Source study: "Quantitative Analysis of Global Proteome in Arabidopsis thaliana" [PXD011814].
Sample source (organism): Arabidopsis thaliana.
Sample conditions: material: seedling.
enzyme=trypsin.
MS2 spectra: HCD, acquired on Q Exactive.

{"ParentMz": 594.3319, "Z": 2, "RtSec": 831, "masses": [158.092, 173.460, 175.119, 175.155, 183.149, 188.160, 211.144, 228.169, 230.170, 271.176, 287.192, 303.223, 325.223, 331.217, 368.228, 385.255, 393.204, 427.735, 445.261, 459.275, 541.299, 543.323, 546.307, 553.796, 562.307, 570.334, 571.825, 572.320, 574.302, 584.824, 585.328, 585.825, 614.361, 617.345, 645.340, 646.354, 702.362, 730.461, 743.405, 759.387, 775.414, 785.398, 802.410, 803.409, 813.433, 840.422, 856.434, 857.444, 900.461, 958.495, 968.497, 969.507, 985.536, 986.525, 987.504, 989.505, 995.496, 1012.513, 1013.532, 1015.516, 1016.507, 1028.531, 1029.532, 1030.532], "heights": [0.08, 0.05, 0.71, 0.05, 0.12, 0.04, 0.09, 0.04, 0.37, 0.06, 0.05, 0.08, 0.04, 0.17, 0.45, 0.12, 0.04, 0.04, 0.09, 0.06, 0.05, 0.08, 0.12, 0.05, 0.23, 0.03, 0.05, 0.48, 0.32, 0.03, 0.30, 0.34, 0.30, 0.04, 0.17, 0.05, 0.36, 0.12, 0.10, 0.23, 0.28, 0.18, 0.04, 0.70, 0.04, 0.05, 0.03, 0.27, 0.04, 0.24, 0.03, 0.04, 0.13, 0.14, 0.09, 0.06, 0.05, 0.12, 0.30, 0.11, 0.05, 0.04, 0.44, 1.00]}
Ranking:
  [TMT6plex]-TNEAGTPLR [99%]
Mods: a TMT 6/10/11-plex tag on the N-terminus; Elemental formula: C47[13C]4H87N14[15N]O17; Theoretical neutral mass: 1186.6509 Da; Precursor error: -1.4 ppm; Intensity explained: 56%; Bonds covered: 8 of 8; Observed mass: 1186.649 Da
What each peak is: y1-NH3 (158.092), y1 (175.119), int. PL-CO (183.149), int. PL (211.144), tag ion (230.170), y2-NH3 (271.176), a1 (303.223), b1 (331.217), y3-NH3 (368.228), y3 (385.255), b2 (445.261), y5 (543.323), a3 (546.307), b3 (574.302), precursor-H2O²⁺ (585.328), precursor-NH3²⁺ (585.825), y6 (614.361), a4 (617.345), b4 (645.340), b5 (702.362), y7 (743.405), a6 (775.414), b6-H2O (785.398), b6 (803.409), y8-NH3 (840.422), y8 (857.444), b7 (900.461)